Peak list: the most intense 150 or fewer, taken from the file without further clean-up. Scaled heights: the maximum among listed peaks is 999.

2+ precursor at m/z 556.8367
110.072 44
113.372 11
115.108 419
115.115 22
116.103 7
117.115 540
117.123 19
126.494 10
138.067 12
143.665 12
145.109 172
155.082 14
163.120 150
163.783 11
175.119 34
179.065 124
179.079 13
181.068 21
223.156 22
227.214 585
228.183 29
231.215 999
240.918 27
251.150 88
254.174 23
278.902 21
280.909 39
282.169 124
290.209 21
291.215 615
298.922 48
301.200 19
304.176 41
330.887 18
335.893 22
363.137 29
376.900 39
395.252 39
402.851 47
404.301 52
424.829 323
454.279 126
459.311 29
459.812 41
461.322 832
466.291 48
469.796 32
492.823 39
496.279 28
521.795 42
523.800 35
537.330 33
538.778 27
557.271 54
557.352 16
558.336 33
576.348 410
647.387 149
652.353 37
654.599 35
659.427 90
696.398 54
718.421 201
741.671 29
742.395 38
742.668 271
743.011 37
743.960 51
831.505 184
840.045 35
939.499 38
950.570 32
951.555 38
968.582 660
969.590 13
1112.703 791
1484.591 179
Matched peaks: 291.22 (y1); 404.30 (y2); 461.32 (y3); 576.35 (y4); 647.39 (y5); 718.42 (y6); 831.51 (y7); 282.17 (b1); 395.25 (b2); 466.29 (b3); 537.33 (b4); 652.35 (b5); 558.34 (y4-H2O); 254.17 (a1); 110.07 (imm H); 145.11 (tag ion); 115.11 (reporter ion); 115.12 (reporter ion); 116.10 (reporter ion); 117.12 (reporter ion); 117.12 (reporter ion)
Shortlist:
- [iTRAQ4plex]-HLAAN[Deamidated]GIK[iTRAQ4plex], high, 99%
Mods: an iTRAQ 4-plex tag on the N-terminus, deamidation on N5 and an iTRAQ 4-plex tag on K8 | Molecular formula: C44[13C]6H85N13[15N]2O13 | Share of listed intensity explained: 41% | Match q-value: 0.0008 | Precursor neutral mass: 1111.659 Da | Stretches of unproven order: none

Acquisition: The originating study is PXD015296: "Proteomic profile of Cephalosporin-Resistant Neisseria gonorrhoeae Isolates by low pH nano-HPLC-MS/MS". The sample comes from Neisseria gonorrhoeae. Enzyme: trypsin. Analysis was carried out on Q Exactive.